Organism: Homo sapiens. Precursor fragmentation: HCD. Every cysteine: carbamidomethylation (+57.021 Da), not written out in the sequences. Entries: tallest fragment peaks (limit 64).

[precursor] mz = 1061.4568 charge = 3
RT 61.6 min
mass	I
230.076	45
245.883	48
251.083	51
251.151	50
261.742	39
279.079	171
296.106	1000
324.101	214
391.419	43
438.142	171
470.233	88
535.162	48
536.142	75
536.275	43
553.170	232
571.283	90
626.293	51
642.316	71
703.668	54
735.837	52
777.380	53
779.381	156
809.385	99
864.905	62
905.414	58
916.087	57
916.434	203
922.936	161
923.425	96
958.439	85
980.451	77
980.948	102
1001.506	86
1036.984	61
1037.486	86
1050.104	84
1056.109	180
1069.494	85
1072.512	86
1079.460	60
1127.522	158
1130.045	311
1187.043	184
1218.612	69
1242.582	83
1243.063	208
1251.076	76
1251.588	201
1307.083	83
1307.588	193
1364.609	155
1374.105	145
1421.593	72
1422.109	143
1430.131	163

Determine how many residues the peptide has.
Residue count: 27.

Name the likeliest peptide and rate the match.
#1 CYNDEQDNAIDVEFHDTSIHHATHLSN	confident

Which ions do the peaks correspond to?
int(ND) (230.08), int(IH) (251.15), a2 (296.11), b2 (324.10), b3 (438.14), y4 (470.23), b4-H2O (535.16), b4-NH3 (536.14), b4 (553.17), y5 (571.28), y6 (642.32), y7 (779.38), y8 (916.43), y16^2+ (922.94), y17^2+ (980.45), y17^2+ isotope (980.95), y18^2+ (1036.98), y18^2+ isotope (1037.49), y19^2+ (1072.51), y21^2+ (1187.04), y22^2+ (1251.08), y22^2+ isotope (1251.59), y23-NH3^2+ (1307.08), y23-NH3^2+ isotope (1307.59), y24-NH3^2+ (1364.61), y25^2+ (1430.13)

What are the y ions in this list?
y4, y5, y6, y7, y8, y16, y17, y18, y19, y21, y22 and y25.

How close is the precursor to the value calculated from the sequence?
The deviation from the calculated m/z of 1061.4550 is +1.7 ppm.

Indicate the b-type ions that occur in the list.
b2, b3 and b4.